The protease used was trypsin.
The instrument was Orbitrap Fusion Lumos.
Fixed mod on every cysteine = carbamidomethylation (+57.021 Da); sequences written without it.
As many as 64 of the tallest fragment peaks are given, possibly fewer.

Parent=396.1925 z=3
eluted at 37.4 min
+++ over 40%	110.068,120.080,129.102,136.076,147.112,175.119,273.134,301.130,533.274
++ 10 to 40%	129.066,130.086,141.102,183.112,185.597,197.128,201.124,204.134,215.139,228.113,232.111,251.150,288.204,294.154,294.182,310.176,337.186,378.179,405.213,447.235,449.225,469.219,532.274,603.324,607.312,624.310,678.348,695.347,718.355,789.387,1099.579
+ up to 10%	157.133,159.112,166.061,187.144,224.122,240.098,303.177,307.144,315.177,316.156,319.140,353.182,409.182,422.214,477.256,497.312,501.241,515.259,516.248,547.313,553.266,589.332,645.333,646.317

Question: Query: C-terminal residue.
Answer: K, lysine.

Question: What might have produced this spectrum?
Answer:
1) HYPADGVHYK	secure

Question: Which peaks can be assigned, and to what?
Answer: 129.102 y1-H2O; 130.086 y1-NH3; 136.076 Y immonium; 147.112 y1; 224.122 y3 2+; 273.134 a2; 294.154 internal-GVH; 301.130 b2; 310.176 y2; 409.182 internal-DGVH; 447.235 y3; 469.219 b4; 516.248 y9-H2O 2+; 603.324 y5; 718.355 y6; 789.387 y7

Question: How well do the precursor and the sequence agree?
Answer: The theoretical m/z is 396.1928, which gives an error of -0.9 ppm.